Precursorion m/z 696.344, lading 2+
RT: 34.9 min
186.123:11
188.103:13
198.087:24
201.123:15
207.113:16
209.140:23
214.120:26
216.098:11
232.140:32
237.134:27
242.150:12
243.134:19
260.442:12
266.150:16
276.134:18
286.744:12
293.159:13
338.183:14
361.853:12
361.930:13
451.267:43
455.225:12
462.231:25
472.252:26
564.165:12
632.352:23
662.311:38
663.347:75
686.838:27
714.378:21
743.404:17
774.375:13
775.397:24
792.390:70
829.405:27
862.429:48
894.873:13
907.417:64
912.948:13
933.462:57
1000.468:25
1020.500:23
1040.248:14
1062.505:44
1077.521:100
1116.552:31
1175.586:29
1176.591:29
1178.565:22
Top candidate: AAATGLDEPDIYR - confident
Elemental formula: C60H94N16O22
Bonds covered: 8 of 12
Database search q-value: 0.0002
Protein's organism: Chlorobaculum tepidum
Neutral mass: 1390.673 Da
Order taken from the database: P9-D10, Y12-R13
Ions assigned: y2 = 338.183; y3 = 451.267; y5 = 663.347; y6 = 792.390; y7 = 907.417; y8 = 1020.500; y9 = 1077.521; y10 = 1178.565; b3 = 214.120; y6-H2O = 774.375; a3 = 186.123
Likely co-fragmented peptide: QSLEASLAETEGR, charge 2, m/z 695.84; its peaks: b2 = 216.098; y2 = 232.140; y4 = 462.231; y6 = 662.311; y7 = 775.397; y8 = 862.429; y9 = 933.462; y10 = 1062.505; y11 = 1175.586

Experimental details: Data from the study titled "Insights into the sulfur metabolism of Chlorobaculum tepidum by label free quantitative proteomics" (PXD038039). Taxon: Chlorobaculum tepidum TLS. Sample details: material: extracellular sulfur globules; time: 40 hours post incubation. The digesting enzyme was trypsin. Fragmentation = HCD.